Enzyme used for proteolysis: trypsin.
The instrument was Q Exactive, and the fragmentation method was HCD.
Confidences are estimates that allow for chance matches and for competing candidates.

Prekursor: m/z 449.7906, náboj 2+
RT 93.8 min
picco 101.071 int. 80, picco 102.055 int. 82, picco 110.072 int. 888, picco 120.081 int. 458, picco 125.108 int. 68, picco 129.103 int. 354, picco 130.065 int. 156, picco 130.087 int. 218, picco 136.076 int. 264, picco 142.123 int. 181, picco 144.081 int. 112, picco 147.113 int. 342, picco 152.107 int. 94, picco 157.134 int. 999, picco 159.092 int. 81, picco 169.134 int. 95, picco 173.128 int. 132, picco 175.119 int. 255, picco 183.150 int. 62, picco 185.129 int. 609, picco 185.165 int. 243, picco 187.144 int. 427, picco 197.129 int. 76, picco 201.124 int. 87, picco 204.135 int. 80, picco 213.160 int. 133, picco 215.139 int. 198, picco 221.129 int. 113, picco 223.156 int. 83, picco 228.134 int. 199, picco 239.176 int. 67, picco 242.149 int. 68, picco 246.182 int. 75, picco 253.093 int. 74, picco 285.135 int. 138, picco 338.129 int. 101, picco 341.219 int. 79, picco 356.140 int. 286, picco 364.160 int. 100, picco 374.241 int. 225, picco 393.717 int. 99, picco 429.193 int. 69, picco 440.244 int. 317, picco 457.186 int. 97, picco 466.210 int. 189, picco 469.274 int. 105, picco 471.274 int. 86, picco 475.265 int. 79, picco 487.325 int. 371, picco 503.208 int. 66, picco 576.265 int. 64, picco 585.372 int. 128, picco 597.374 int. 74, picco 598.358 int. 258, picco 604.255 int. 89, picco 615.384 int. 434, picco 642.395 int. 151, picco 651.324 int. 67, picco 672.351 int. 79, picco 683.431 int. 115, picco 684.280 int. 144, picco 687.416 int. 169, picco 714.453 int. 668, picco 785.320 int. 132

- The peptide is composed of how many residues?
  9 residues.

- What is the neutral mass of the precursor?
  897.567 Da, which is the difference m/z − 1.00728 multiplied by 2.

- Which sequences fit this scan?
  1. ALVQLGAVK (confidence 99%)

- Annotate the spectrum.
  101.07  immonium Q
129.10  y1-H2O
130.09  y1-NH3
147.11  y1
157.13  a2
185.13  b2
228.13  int GAV
242.15  int LGA
246.18  y2
341.22  int LVQ
374.24  y4
487.33  y5
598.36  y6-NH3
615.38  y6
714.45  y7

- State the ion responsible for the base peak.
  m/z 157.134 is a2: the first 2 residues (AL), charge 1+, minus CO.

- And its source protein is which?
  Dihydroxyacetone phosphate acyltransferase (GNPAT, A0A8V0YAP6, Gallus gallus), residues 684 to 692.

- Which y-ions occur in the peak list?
  y1, y2, y4, y5, y6 and y7.